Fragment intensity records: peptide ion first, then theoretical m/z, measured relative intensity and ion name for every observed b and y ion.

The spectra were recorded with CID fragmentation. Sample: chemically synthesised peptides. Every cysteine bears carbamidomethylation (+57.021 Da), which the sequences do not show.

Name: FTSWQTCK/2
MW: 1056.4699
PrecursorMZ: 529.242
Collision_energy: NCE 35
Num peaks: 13
249.123 20 b_2
307.143 6 y_2
405.184 8 y_6^2
408.191 17 y_3
455.708 14 y_7^2
522.235 4 b_4
536.250 11 y_4
650.293 6 b_5
722.329 25 y_5
751.341 4 b_6
809.361 100 y_6
910.409 10 y_7
911.372 6 b_7

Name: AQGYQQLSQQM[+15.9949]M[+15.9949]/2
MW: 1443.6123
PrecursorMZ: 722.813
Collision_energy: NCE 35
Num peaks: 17
257.124 2 b_3
313.089 11 y_2
420.188 6 b_4
441.147 22 y_3
548.246 17 b_5
569.206 19 y_4
656.238 100 y_5
676.305 16 b_6
769.322 22 y_6
789.389 77 b_7
876.421 19 b_8
897.380 28 y_7
1004.480 31 b_9
1025.439 16 y_8
1132.538 18 b_10
1188.502 2 y_9
1279.574 10 b_11

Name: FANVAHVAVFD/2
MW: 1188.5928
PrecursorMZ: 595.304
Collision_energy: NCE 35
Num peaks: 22
219.113 4 b_2
281.113 43 y_2
333.156 3 b_3
380.182 6 y_3
405.716 2 b_8^2
432.224 4 b_4
451.219 2 y_4
455.251 9 b_9^2
486.251 3 y_9^2
503.261 2 b_5
521.769 2 y_10^2
528.785 39 b_10^2
550.287 4 y_5
640.320 3 b_6
687.346 4 y_6
739.389 5 b_7
758.383 11 y_7
810.426 20 b_8
857.452 3 y_8
909.494 100 b_9
971.495 7 y_9
1056.562 5 b_10

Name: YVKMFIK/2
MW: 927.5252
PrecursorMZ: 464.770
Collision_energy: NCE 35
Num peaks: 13
147.113 5 y_1
260.197 3 y_2
263.139 13 b_2
333.704 7 y_5^2
383.238 4 y_6^2
391.234 1 b_3
407.265 7 y_3
522.274 3 b_4
538.306 21 y_4
666.401 100 y_5
669.343 5 b_5
765.469 9 y_6
782.427 21 b_6

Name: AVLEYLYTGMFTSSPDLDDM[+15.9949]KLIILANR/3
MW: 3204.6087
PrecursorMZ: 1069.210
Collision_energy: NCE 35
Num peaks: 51
360.199 2 y_3
413.239 5 b_4
470.819 4 y_8^2
473.283 6 y_4
544.336 5 y_9^2
576.303 5 b_5
586.367 8 y_5
601.850 4 y_10^2
659.363 6 y_11^2
689.387 12 b_6
699.451 6 y_6
715.905 6 y_12^2
773.419 5 y_13^2
812.535 4 y_7
821.945 42 y_14^2
852.450 12 b_7
865.461 35 y_15^2
908.977 24 y_16^2
940.630 10 y_8
953.498 20 b_8
959.501 30 y_17^2
1010.519 10 b_9
1033.035 43 y_18^2
1087.666 5 y_9
1098.556 24 y_19^2
1127.066 74 y_20^2
1141.560 14 b_10
1177.590 50 y_21^2
1197.548 6 b_21^2
1202.693 2 y_10
1254.090 8 b_22^2
1259.122 100 y_22^2
1288.628 12 b_11
1310.632 11 b_23^2
1315.664 42 y_23^2
1317.719 4 y_11
1367.174 2 b_24^2
1389.676 7 b_12
1397.196 29 y_24^2
1423.716 6 b_25^2
1430.804 2 y_12
1459.234 7 b_26^2
1461.717 7 y_25^2
1476.708 5 b_13
1516.256 8 b_27^2
1518.259 2 y_26^2
1545.830 6 y_13
1563.740 5 b_14
1567.793 1 y_27^2
1642.883 2 y_14
1775.820 1 b_16

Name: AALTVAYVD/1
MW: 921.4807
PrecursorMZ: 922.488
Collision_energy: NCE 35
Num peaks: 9
396.177 9 y_3
456.282 9 b_5
527.319 14 b_6
566.282 6 y_5
667.330 6 y_6
690.382 66 b_7
780.414 6 y_7
789.451 100 b_8
851.451 3 y_8

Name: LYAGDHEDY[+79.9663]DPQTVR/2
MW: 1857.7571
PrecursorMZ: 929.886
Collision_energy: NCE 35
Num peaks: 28
375.235 4 y_3
503.294 1 y_4
520.240 2 b_5
537.219 2 y_8^2
572.703 2 b_9^2
600.346 100 y_5
601.740 13 y_9^2
630.216 2 b_10^2
657.299 5 b_6
670.269 7 y_10^2
715.373 5 y_6
742.772 2 b_12^2
756.294 11 y_12^2
786.342 6 b_7
791.812 22 y_13^2
793.296 3 b_13^2
842.830 4 b_14^2
873.344 7 y_14^2
901.369 11 b_8
958.403 5 y_7
1073.430 10 y_8
1144.398 2 b_9
1202.473 2 y_9
1259.425 75 b_10
1339.531 8 y_10
1484.537 4 b_12
1582.617 1 y_13
1684.653 4 b_14

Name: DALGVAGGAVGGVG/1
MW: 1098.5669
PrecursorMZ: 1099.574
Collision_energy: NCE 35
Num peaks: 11
573.299 4 y_8
584.304 1 b_7
641.325 2 b_8
644.336 5 y_9
712.362 13 b_9
800.426 4 y_11
811.431 29 b_10
868.452 11 b_11
913.510 4 y_12
925.474 18 b_12
1024.542 100 b_13

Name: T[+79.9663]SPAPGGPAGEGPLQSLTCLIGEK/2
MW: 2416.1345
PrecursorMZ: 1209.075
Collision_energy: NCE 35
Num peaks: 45
366.106 2 b_3
437.143 3 b_4
446.261 12 y_4
559.345 16 y_5
591.217 2 b_6
648.239 2 b_7
708.382 2 y_13^2
719.376 24 y_6
745.292 3 b_8
772.903 3 y_14^2
801.414 6 y_15^2
816.329 5 b_9
820.423 28 y_7
836.932 5 y_16^2
873.350 4 b_10
885.459 15 y_17^2
913.969 15 y_18^2
933.507 19 y_8
942.480 6 y_19^2
991.007 100 y_20^2
1002.393 15 b_11
1020.539 50 y_9
1026.525 24 y_21^2
1059.414 12 b_12
1075.052 79 y_22^2
1118.568 37 y_23^2
1148.598 21 y_10
1156.467 7 b_13
1261.682 5 y_11
1269.551 4 b_14
1358.735 28 y_12
1397.610 5 b_15
1415.756 65 y_13
1484.642 3 b_16
1544.799 37 y_14
1597.726 1 b_17
1601.820 43 y_15
1672.857 8 y_16
1698.773 3 b_18
1769.910 15 y_17
1826.932 11 y_18
1858.804 4 b_19
1883.953 6 y_19
1971.888 9 b_20
1981.006 20 y_20

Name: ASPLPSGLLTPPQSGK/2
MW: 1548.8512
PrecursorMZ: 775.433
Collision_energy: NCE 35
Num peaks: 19
256.129 2 b_3
291.166 1 y_3
369.213 5 b_4
516.278 1 y_5
591.330 30 y_12^2
610.320 1 b_7
613.330 55 y_6
696.398 100 y_14^2
714.378 15 y_7
723.404 3 b_8
827.462 9 y_8
836.488 4 b_9
937.535 19 b_10
940.546 3 y_9
997.568 3 y_10
1084.600 2 y_11
1181.652 36 y_12
1259.699 1 b_13
1294.737 1 y_13

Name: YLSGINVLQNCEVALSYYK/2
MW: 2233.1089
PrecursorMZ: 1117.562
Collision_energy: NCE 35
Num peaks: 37
421.208 1 b_4
473.239 8 y_3
534.292 6 b_5
560.271 36 y_4
566.771 4 y_9^2
623.792 4 y_10^2
648.335 4 b_6
673.356 16 y_5
687.822 3 y_11^2
744.393 49 y_6
747.404 23 b_7
793.898 2 y_13^2
843.461 19 y_7
850.919 5 y_14^2
860.488 12 b_8
907.461 5 y_15^2
935.972 10 y_16^2
972.504 17 y_8
979.488 32 y_17^2
988.546 17 b_9
1036.030 5 y_18^2
1102.589 9 b_10
1132.534 16 y_9
1246.577 62 y_10
1262.620 3 b_11
1374.636 74 y_11
1391.662 6 b_12
1487.720 100 y_12
1490.731 19 b_13
1561.768 7 b_14
1586.788 18 y_13
1674.852 18 b_15
1700.831 39 y_14
1761.884 5 b_16
1813.915 3 y_15
1924.947 7 b_17
1957.969 2 y_17

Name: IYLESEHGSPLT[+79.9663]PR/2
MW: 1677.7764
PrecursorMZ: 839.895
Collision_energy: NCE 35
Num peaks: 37
272.172 100 y_2
277.155 6 b_2
390.239 7 b_3
404.192 1 y_7^2
436.711 5 b_7^2
453.186 11 y_3
465.222 4 b_8^2
472.721 3 y_8^2
508.738 2 b_9^2
519.281 6 b_4
537.242 6 y_9^2
557.264 4 b_10^2
566.270 12 y_4
580.758 52 y_10^2
606.313 7 b_5
613.806 2 b_11^2
645.280 7 y_11^2
663.323 49 y_5
701.822 21 y_12^2
704.313 2 b_12^2
735.356 17 b_6
750.355 16 y_6
752.840 4 b_13^2
783.353 14 y_13^2
807.376 56 y_7
872.415 36 b_7
929.436 16 b_8
944.435 28 y_8
1016.468 73 b_9
1073.478 2 y_9
1113.521 2 b_10
1160.510 13 y_10
1226.605 24 b_11
1289.552 4 y_11
1402.636 1 y_12
1407.619 5 b_12
1504.672 1 b_13

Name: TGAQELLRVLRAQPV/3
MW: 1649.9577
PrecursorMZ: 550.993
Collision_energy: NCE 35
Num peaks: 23
159.076 5 b_2
230.114 8 b_3
343.198 5 y_3
358.172 5 b_4
414.235 5 y_4
435.246 24 b_8^2
469.798 21 y_8^2
484.780 13 b_9^2
487.215 8 b_5
526.340 29 y_9^2
541.322 8 b_10^2
570.336 13 y_5
582.882 45 y_10^2
619.372 8 b_11^2
647.404 61 y_11^2
654.891 26 b_12^2
683.420 16 y_6
711.433 100 y_12^2
713.383 13 b_7
746.952 87 y_13^2
767.447 8 b_14^2
775.462 95 y_14^2
782.488 11 y_7